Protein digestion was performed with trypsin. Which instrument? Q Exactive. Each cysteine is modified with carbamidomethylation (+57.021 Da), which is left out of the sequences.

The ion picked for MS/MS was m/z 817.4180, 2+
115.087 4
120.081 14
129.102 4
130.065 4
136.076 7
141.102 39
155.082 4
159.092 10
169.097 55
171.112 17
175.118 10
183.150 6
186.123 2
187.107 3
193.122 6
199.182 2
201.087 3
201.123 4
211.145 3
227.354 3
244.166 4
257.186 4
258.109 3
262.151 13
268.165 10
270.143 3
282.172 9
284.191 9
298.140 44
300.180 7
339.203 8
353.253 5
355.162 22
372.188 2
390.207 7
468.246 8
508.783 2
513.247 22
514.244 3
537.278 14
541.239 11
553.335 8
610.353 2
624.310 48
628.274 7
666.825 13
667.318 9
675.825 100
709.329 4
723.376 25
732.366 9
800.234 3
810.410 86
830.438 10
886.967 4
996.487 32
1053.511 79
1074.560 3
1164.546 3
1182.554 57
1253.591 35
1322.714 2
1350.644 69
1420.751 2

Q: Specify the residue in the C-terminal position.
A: It is arginine (R).

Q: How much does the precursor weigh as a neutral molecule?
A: A neutral mass of 1632.821 Da follows from (m/z − 1.00728) × 2.

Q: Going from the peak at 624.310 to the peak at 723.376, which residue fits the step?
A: The observed gap, 99.066, agrees with the residue mass of valine (V), 99.068.

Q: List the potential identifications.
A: LGLPAEGWSVSFQSR - 0.99

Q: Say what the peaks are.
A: 120.081 imm F | 141.102 int. PA-28 | 159.092 imm W | 169.097 int. PA | 171.112 b2 | 175.118 y1 | 183.150 int. LP-28 | 187.107 int. SV | 201.087 int. AE | 211.145 int. LP | 258.109 int. AEG | 262.151 y2 | 268.165 int. GLP | 298.140 int. PAE | 339.203 int. GLPA | 355.162 int. PAEG | 390.207 y3 | 537.278 y4 | 541.239 int. PAEGW | 624.310 y5 | 628.274 int. PAEGWS | 666.825 y12-18^2 | 667.318 y12-17^2 | 675.825 y12^2 | 723.376 y6 | 732.366 y13^2 | 810.410 y7 | 996.487 y8 | 1053.511 y9 | 1164.546 y10-18 | 1182.554 y10 | 1253.591 y11 | 1350.644 y12

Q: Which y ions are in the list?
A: y1, y2, y3, y4, y5, y6, y7, y8, y9, y10, y11, y12 and y13.

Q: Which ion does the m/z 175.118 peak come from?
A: The ion y1 accounts for m/z 175.118: the last residue (R), charge 1+.

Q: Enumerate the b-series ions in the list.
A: b2.

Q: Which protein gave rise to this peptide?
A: Ferrochelatase (hemH, Q1DC34), residues 246 to 260.